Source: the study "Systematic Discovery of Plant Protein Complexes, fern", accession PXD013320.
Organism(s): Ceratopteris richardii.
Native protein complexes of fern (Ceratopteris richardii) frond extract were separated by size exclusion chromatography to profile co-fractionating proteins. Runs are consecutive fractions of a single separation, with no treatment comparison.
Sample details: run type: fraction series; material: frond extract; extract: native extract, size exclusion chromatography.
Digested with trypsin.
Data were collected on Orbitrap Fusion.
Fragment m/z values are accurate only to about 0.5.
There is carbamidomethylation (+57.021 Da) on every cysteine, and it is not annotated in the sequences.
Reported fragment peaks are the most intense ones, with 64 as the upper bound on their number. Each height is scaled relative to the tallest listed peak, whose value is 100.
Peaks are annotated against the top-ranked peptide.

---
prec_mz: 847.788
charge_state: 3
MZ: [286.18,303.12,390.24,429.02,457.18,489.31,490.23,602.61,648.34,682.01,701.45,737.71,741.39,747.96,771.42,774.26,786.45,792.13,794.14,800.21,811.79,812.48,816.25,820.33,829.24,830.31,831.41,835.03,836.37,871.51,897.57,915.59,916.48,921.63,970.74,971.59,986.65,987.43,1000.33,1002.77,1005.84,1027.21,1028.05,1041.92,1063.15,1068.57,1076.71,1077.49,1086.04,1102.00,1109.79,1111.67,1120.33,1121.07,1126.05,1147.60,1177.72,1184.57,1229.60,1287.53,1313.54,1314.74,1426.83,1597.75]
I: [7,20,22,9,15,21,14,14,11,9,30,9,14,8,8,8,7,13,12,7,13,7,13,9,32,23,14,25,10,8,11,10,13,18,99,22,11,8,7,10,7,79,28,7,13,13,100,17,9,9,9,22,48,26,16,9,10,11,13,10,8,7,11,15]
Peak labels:
y3	303.12
y4	390.24
y5	489.31
y7	701.45
y9	915.59
y10	986.65
b4	457.18
b13	1313.54
b14	1426.83
b17^2+	871.51
b19^2+	970.74
b20^2+	1027.21
b21^2+	1076.71
b22^2+	1120.33
b24^2+	1184.57
y3-NH3	286.18
y9-H2O	897.57
b13-H2O^2+	648.34
a8	771.42
b13 13C	1314.74
Proposed peptides:
1. LTLEPSTGGEQTVLEADVVLVSAGR (confidence 90%)
Mods: none | Explained intensity: 48% | Backbone bonds with an ion: 12 of 24 | Stretches of unproven order: L1-E4, P5-V13, A23-G24